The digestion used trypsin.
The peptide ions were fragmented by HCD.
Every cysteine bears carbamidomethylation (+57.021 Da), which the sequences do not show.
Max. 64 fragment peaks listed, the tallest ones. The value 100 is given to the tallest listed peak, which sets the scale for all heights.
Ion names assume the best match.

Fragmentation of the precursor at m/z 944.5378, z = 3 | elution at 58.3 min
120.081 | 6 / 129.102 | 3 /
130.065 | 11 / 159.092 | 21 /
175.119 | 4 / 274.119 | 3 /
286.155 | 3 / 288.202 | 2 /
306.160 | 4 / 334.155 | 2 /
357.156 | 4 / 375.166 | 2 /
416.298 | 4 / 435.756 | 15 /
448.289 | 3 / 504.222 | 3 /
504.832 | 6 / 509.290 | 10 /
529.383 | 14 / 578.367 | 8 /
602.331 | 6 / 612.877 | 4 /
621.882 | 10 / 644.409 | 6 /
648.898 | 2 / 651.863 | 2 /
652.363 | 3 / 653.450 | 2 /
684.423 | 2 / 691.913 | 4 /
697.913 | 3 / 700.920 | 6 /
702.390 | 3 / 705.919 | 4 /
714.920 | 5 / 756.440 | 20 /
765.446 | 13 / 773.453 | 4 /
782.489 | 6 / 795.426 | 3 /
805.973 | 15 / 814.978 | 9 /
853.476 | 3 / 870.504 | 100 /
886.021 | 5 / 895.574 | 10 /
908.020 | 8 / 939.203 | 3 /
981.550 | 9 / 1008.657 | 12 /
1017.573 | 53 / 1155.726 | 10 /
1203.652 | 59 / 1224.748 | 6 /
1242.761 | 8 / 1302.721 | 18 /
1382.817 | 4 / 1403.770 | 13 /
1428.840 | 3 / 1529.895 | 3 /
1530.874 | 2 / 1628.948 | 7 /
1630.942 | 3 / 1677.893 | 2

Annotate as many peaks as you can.
175.119 is y1 +R, 288.202 is y2 +I, 416.298 is y3 +K, 529.383 is y4 +I, 644.409 is y5 +D, 773.453 is y6 +E, 870.504 is y7 +P, 435.756 is y7²⁺, 1017.573 is y8 +F, 509.290 is y8²⁺, 1203.652 is y9 +W, 602.331 is y9²⁺, 1302.721 is y10 +V, 651.863 is y10²⁺, 1403.770 is y11 +T, 702.390 is y11²⁺, 795.426 is y12²⁺ +W, 653.450 is b6, 782.489 is b7 +E, 895.574 is b8 +I, 448.289 is b8²⁺, 1008.657 is b9 +L, 504.832 is b9²⁺, 1155.726 is b10 +F, 578.367 is b10²⁺, 1242.761 is b11 +S, 621.882 is b11²⁺, 1428.840 is b12 +W, 714.920 is b12²⁺, 1529.895 is b13 +T, 765.446 is b13²⁺, 1628.948 is b14 +V, 814.978 is b14²⁺, 908.020 is b15²⁺ +W, 981.550 is b16²⁺ +F, 853.476 is y7-NH3, 1224.748 is b11-H2O, 612.877 is b11-H2O²⁺, 705.919 is b12-H2O²⁺, 805.973 is b14-H2O²⁺, 274.119 is int. SW, 286.155 is int. VW, 306.160 is int. WF-CO, 334.155 is int. WF, 357.156 is int. SWT-H2O, 375.166 is int. SWT, 120.081 is imm(F), 159.092 is imm(W), 652.363 is y10²⁺ M+1

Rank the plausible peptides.
VKGRVIEILFSWTVWFPEDIKIR
Assignment confidence: very strong, 99%